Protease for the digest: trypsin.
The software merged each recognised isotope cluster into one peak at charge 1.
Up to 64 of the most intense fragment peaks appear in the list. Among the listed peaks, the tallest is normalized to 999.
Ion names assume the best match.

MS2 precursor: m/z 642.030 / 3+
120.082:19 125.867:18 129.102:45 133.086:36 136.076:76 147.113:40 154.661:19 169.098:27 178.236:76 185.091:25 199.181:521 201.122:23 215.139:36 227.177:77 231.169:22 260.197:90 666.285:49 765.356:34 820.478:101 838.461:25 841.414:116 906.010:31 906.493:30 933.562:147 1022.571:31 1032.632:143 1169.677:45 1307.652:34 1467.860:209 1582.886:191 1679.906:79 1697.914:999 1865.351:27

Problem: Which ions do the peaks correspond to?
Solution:
147.11	y1 +K
260.20	y2 +L
820.48	y8
933.56	y9 +L
1032.63	y10 +V
1169.68	y11 +H
1467.86	y15
1582.89	y16 +N(+0.98)
1697.91	y17 +D
906.01	y18^2+ +I
227.18	b2 +LI
129.10	y1-H2O
1679.91	y17-H2O
199.18	a2
201.12	LS internal

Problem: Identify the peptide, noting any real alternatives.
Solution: LIDN(+0.98)GLGAHVLSSSVSLLK
Probability correct: 95%
Lower-ranked matches: none